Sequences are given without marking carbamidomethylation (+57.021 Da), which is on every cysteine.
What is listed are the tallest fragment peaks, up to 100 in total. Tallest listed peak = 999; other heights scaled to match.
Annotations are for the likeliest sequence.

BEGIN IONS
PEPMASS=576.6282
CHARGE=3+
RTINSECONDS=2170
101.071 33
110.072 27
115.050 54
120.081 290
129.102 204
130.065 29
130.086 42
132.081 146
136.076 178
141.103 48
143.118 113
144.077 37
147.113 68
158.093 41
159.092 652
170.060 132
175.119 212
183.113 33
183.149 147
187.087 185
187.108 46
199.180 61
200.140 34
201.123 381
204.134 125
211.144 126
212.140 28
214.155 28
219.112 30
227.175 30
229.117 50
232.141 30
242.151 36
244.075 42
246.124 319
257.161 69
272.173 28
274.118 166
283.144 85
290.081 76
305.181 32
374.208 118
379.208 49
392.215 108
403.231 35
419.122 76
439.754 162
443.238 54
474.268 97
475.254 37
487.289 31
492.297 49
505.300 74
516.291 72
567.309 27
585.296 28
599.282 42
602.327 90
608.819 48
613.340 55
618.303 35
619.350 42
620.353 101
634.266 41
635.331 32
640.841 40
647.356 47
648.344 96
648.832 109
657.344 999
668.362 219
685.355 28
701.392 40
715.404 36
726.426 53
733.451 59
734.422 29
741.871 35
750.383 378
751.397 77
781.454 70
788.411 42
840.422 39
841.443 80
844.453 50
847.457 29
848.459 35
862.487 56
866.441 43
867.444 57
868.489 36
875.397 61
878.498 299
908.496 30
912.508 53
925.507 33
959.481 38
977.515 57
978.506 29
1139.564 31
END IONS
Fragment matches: 175.119 -> y1 +R, 403.231 -> y3 +VE, 474.268 -> y4 +A, 602.327 -> y5 +Q, 715.404 -> y6 +I, 844.453 -> y7 +E, 959.481 -> y8 +D, 608.819 -> y10++ +TR, 657.344 -> y11++ +P, 750.383 -> y12++ +W, 229.117 -> b2 +DI, 158.093 -> y1-NH3, 585.296 -> y5-NH3, 648.344 -> y11-H2O++, 648.832 -> y11-NH3++, 741.871 -> y12-NH3++, 751.397 -> b6-H2O, 201.123 -> a2, 599.282 -> int PTRDE, 101.071 -> immonium Q, 159.092 -> immonium W
What it could be:
#1 DIWPTRDEIQAVER - 99%
PTMs: none
Theoretical neutral mass: 1726.8638 Da
Precursor error: -0.6 ppm
Bonds covered: 10 of 13
Protein's organism: Equus caballus
Observed mass: 1726.863 Da
Residues whose order the peaks leave open: D1-I2, T5-R6, V12-E13

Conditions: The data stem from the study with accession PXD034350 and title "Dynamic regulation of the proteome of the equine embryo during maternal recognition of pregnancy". Sample from Equus caballus. The study examines how the proteome and transcriptome of the equine embryo change during maternal recognition of pregnancy. Embryos were collected by uterine flushing from mares on days 10 to 13 after ovulation, and proteins were compared mainly between small (≤5 mm) and large (≥7 mm) embryos. Conditions of this sample: material: embryo (conceptus). Digestion enzyme: trypsin. Spectra were acquired by HCD fragmentation; the instrument was Q Exactive HF.